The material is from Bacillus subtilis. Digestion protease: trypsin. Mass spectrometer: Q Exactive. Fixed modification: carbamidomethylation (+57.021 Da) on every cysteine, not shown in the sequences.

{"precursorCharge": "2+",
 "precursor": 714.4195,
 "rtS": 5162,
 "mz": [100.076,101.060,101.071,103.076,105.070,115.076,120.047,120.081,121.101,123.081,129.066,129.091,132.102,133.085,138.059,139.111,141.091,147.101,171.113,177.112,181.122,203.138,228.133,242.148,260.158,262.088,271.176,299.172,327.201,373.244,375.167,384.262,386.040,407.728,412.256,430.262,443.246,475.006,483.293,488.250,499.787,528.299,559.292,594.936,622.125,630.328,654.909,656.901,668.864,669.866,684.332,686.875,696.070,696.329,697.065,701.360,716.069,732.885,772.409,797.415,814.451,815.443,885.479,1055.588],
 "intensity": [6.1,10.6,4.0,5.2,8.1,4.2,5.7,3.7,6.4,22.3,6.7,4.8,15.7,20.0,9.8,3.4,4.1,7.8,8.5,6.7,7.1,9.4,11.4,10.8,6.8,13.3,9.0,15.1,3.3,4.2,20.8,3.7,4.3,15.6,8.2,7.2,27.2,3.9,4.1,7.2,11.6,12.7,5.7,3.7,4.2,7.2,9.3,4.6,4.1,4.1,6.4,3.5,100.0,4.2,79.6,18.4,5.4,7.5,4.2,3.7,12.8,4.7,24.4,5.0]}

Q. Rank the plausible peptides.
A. M[+15.9949]NLIAAAIAIGLGAL
ID confidence: 99%

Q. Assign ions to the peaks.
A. 120.047 is a1, 132.102 is y1, 203.138 is y2, 228.133 is int GLG, 242.148 is y3-H2O, 260.158 is y3, 262.088 is b2, 299.172 is int GLGA, 327.201 is int IAAA, 373.244 is y4, 375.167 is b3, 412.256 is int NLIA, 430.262 is y5, 488.250 is b4, 559.292 is b5, 630.328 is b6, 684.332 is b7-NH3, 701.360 is b7, 797.415 is b8-NH3, 814.451 is b8, 885.479 is b9, 1055.588 is b11

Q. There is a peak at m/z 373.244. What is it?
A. At m/z 373.244 the ion is y4, which denotes the last 4 residues (LGAL), charge 1+.

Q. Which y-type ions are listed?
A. y1, y2, y3, y4 and y5.

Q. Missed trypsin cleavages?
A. No site was missed.